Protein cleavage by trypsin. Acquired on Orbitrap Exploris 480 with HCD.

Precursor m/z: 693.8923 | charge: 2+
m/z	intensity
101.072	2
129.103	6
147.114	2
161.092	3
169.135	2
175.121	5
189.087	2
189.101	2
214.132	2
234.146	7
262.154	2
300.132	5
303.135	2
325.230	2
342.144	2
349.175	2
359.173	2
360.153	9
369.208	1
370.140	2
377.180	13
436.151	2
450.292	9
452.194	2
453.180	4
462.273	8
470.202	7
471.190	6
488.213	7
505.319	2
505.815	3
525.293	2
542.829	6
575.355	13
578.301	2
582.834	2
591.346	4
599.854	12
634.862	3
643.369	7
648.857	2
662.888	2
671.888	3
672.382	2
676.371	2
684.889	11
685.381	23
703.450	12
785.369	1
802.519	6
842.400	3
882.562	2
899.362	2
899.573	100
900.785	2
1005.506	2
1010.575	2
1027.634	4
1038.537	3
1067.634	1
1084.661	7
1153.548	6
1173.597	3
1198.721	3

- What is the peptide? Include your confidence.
  TSNGQPVKLTVSR
Reliability: firm, 99%
Lower-ranked matches: none in contention

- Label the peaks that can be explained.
  101.072 imm Q; 161.092 a2; 175.121 y1; 189.087 b2; 262.154 y2; 300.132 internal NGQ; 303.135 b3; 342.144 b4-H2O; 360.153 b4; 450.292 y8++; 462.273 y4; 470.202 b5-H2O; 471.190 b5-NH3; 488.213 b5; 505.319 y9-H2O++; 542.829 y10++; 575.355 y5; 591.346 y11-NH3++; 599.854 y11++; 634.862 y12-NH3++; 643.369 y12++; 684.889 precursor-H2O++; 685.381 precursor-NH3++; 703.450 y6; 802.519 y7; 899.573 y8; 1027.634 y9; 1067.634 y10-NH3; 1084.661 y10

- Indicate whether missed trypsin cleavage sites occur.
  Cleavage did not occur after K8; the total is 1.

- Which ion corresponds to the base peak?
  The ion observed at m/z 899.573 is y8. It represents the last 8 residues (PVKLTVSR), charge 1+.